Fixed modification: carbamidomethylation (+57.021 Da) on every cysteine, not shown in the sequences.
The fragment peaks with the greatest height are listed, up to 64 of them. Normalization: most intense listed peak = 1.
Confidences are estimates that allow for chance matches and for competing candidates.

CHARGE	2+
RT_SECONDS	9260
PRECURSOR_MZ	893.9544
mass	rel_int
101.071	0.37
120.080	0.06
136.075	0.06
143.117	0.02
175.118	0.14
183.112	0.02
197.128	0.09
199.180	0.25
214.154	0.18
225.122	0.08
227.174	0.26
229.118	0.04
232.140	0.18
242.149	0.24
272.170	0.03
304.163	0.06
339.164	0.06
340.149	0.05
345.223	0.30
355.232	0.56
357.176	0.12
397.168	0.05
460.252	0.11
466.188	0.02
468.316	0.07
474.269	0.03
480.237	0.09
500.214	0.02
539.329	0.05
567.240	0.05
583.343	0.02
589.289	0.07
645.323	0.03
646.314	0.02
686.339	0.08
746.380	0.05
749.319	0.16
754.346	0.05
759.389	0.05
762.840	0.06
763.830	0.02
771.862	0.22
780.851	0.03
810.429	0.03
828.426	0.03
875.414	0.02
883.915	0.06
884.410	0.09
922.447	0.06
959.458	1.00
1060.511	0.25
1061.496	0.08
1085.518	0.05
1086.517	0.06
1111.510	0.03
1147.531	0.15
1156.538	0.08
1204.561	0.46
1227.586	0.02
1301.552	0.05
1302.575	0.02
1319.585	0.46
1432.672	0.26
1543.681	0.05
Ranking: {"LLQLDGSTPICEDIGR": "secure, 99%"}
Mods: only the fixed ones
Calculated monoisotopic mass: 1785.8931 Da
Precursor mass error: +0.6 ppm
Bond coverage: 13 of 15
Protein: Mitochondrial-processing peptidase subunit beta (PMPCB, O75439)
Protein's organism: Homo sapiens
Neutral mass: 1785.894 Da
Order not shown by the fragments: P9-I10
Annotation: 101.07 imm Q; 175.12 y1; 199.18 a2; 214.15 internal LQ-28; 227.17 b2; 229.12 internal LD; 232.14 y2; 242.15 internal LQ; 345.22 y3; 355.23 b3; 357.18 internal QLD; 460.25 y4; 468.32 b4; 480.24 y8^2; 500.21 internal PICE; 583.34 b5; 589.29 y5; 749.32 y6; 771.86 y14-18^2; 810.43 b8-18; 959.46 y8; 1060.51 y9; 1147.53 y10; 1204.56 y11; 1319.59 y12; 1432.67 y13

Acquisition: Organism(s): Homo sapiens. Sample conditions: material: colorectal tissue, microdissected cells (FFPE); clinical group: normal mucosa. Precursor fragmentation: HCD.